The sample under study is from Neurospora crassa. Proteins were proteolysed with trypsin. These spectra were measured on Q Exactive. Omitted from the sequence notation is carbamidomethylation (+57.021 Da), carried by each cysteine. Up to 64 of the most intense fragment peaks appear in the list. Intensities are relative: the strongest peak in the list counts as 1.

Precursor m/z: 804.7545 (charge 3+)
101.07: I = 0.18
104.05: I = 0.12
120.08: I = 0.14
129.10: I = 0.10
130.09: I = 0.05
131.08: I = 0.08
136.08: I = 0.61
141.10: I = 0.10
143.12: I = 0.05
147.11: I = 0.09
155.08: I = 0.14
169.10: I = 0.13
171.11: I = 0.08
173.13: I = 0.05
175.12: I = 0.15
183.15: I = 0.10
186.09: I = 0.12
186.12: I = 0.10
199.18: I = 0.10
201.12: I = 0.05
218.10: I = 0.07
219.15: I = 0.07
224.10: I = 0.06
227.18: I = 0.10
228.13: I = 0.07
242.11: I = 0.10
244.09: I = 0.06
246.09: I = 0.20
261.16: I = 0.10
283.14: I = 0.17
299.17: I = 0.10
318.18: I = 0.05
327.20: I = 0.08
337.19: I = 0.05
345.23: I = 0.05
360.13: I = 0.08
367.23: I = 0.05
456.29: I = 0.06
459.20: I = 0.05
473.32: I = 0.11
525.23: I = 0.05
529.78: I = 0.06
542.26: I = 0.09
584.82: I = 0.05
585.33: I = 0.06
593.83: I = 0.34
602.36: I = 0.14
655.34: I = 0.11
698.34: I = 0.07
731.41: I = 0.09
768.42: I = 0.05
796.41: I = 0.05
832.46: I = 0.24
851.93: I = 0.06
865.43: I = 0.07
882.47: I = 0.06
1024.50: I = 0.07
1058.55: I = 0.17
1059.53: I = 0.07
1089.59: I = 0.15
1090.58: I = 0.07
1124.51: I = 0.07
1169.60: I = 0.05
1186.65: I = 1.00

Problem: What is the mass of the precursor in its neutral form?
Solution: Evaluating 3 × (m/z − 1.00728) gives 2411.242 Da.

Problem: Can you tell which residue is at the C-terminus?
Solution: The residue is lysine (K).

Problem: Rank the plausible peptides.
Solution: IGQQDLLNMNVPGSITEEGIRK
Confidence: 99%
Also possible: -

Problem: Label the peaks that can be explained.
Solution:
Q immonium: 101.07
M immonium: 104.05
y1-H2O: 129.10
y1-NH3: 130.09
a2: 143.12
y1: 147.11
int(PG): 155.08
b2: 171.11
int(SI-CO): 173.13
int(GQ): 186.09
int(LL-CO): 199.18
int(SI): 201.12
int(NM-CO): 218.10
int(PGS-H2O): 224.10
int(LL): 227.18
int(LN): 228.13
int(PGS): 242.11
int(QD): 244.09
int(NM): 246.09
b3: 299.17
int(NMN): 360.13
y4-NH3: 456.29
int(NMNV): 459.20
y4: 473.32
b5-NH3: 525.23
b5: 542.26
y11-H2O 2+: 584.82
y11-H2O 2+ 13C: 585.33
y11 2+: 593.83
y5: 602.36
b6: 655.34
y6: 731.41
b7: 768.42
y7: 832.46
b8-NH3: 865.43
b8: 882.47
y10: 1089.59
y11: 1186.65

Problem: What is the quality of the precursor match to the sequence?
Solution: The calculated m/z is 804.7566, so the error is -2.6 ppm.

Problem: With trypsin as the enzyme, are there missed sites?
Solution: n = 1; after R21.

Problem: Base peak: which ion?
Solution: The peak at m/z 1186.65 is the ion y11, which here means the last 11 residues (PGSITEEGIRK), charge 1+.

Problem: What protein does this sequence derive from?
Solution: Malate synthase, glyoxysomal (acu-9, P28345), residues 401 to 422.